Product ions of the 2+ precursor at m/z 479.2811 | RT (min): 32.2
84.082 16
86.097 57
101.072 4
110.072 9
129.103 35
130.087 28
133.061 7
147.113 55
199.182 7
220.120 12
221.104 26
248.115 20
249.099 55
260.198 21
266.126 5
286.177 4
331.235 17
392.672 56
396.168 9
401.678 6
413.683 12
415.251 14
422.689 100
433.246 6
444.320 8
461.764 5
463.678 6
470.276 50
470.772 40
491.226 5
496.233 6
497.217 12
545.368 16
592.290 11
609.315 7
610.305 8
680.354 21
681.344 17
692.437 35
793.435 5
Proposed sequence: QHFTIALK (high, 99%)
Mods: none; Calculated monoisotopic mass: 956.5444 Da; Precursor error: +3.4 ppm; Share of listed intensity explained: 70%; Backbone bonds with an ion: 7 of 7; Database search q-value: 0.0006; From protein: E3 ubiquitin-protein ligase RNF31 (RNF31, Q96EP0); Position in protein: 728-735; Species: Homo sapiens; Residues whose order the peaks leave open: none
Fragment matches:
y1	147.113
y2	260.198
y3	331.235
y4	444.320
y5	545.368
y6	692.437
y7²⁺	415.251
b2	266.126
y1-H2O	129.103
y1-NH3	130.087
b2-H2O	248.115
b2-NH3	249.099
b3-NH3	396.168
b4-H2O	496.233
b4-NH3	497.217
b5-H2O	609.315
b5-NH3	610.305
b6-H2O	680.354
b6-NH3	681.344
b7-H2O	793.435
a1	101.072
parent-H2O²⁺	470.276
parent-NH3²⁺	470.772
int(TIA)	286.177
int(FTIA)	433.246
K-NH3 immonium	84.082
L/I immonium	86.097
H immonium	110.072

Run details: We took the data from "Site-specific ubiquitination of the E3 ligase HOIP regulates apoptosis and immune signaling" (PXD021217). Species of origin: Homo sapiens. Sample details: strain: HEK293T; material: cells; extract: GST-linear TUBE pulldown, in-gel tryptic digest. The digesting enzyme was trypsin. For these measurements the instrument was Q Exactive and fragmentation was done by HCD.